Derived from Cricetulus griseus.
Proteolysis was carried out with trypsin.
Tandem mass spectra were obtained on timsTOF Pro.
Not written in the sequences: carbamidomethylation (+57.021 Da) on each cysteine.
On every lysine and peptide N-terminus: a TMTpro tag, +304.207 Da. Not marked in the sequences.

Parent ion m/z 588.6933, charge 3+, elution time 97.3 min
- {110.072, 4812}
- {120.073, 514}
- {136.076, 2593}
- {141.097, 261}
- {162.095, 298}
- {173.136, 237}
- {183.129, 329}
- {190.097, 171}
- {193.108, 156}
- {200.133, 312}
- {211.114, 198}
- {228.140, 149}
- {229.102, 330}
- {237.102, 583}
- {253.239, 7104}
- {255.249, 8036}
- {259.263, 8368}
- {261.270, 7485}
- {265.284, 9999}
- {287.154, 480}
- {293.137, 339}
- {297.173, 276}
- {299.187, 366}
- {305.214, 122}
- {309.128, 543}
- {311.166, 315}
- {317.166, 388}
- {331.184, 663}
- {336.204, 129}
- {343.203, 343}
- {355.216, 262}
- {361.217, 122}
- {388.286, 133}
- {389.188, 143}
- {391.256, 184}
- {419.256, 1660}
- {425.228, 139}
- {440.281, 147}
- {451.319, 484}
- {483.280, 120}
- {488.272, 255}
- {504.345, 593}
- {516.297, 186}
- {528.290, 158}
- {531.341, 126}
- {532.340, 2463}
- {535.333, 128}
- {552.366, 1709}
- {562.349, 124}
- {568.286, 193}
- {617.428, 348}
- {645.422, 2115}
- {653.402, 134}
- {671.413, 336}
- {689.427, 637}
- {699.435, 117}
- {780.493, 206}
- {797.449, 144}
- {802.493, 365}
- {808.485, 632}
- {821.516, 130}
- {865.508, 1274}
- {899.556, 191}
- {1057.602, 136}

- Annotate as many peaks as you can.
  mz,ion
451.32,y1 +K
552.37,y2 +T
689.43,y3 +H
899.56,y5 +PL
419.26,b1 +N
532.34,b2 +I
645.42,b3 +L
808.49,b4 +Y
865.51,b5 +G
671.41,y3-H2O
504.35,a2
617.43,a3
780.49,a4
110.07,imm(H)
136.08,imm(Y)
305.21,tag ion

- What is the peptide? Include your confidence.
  {"NILYGPLHTK": 0.99}

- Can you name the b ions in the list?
  b1, b2, b3, b4 and b5.